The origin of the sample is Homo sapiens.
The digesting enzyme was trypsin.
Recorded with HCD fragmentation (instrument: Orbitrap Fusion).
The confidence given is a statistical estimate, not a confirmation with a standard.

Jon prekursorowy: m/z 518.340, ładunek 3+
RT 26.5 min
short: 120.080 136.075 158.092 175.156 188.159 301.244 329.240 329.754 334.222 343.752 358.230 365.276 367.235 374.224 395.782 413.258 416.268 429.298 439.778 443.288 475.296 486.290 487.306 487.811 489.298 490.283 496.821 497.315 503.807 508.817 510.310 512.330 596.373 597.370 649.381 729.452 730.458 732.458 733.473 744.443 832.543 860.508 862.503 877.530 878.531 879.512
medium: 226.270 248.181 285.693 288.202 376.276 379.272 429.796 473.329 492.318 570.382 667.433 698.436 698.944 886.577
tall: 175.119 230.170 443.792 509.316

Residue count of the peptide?
8 residues in total.

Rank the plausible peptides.
#1 (tmt)-VK(tmt)AEPPPK(tmt): 99%

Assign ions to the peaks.
230.170: intact tag, 285.693: y3²⁺, 301.244: a1, 329.240: b1, 334.222: y4²⁺, 343.752: b2²⁺, 376.276: y1, 379.272: b3²⁺, 443.792: b4²⁺, 473.329: y2, 492.318: b5²⁺, 570.382: y3, 667.433: y4, 886.577: b4

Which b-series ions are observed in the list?
b1, b2, b3, b4 and b5.